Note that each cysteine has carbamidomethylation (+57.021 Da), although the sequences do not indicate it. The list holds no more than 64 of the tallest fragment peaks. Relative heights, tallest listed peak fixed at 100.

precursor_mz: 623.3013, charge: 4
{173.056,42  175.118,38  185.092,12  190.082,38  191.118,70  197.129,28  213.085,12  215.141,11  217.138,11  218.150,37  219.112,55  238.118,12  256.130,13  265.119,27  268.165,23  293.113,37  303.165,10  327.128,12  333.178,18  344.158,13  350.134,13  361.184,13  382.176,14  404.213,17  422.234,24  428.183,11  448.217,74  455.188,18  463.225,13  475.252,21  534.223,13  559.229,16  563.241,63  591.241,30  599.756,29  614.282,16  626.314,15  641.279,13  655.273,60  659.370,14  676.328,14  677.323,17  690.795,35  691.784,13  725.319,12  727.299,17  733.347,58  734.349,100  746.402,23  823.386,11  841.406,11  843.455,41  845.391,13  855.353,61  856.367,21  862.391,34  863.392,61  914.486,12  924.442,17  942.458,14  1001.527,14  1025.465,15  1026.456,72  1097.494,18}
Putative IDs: {"MSHSHFQPDNQAPVAPSAIAAN(deam)AK": "99%"}
Elemental formula: C107H164N32O35S
Mass error: +0.1 ppm
Intensity explained: 31%
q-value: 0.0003
Source protein: N-ethylmaleimide reductase, FMN-linked (nemA, Q1LFV6)
Protein positions: 114-137
Stretches of unproven order: M1-F6, P8-D9, P13-V14, A18-I19, A23-K24
Peak annotations:
mz,ion
218.150,y2
333.178,y3
404.213,y4
475.252,y5
659.370,y7
746.402,y8
843.455,y9
422.234,y9²⁺
914.486,y10
727.299,b6
855.353,b7
428.183,b7²⁺
534.223,b9²⁺
591.241,b10²⁺
655.273,b11²⁺
690.795,b12²⁺
213.085,b4-H2O²⁺
238.118,APS-H2O internal
256.130,APS internal
268.165,APV internal
327.128,PDN internal
455.188,QPDN internal

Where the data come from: organism=Cupriavidus metallidurans CH34. Ultrasonication, ultracentrifugation into soluble and membrane fractions, SP3 digestion with trypsin/Lys-C, C18 cleanup; 180 min nanoLC gradient, Orbitrap Exploris 480 with FAIMS, label-free. Experimental condition: medium: Tris-buffered mineral salt medium with sodium gluconate. The proteins were cleaved with trypsin. Instrument: Orbitrap Exploris 480, HCD.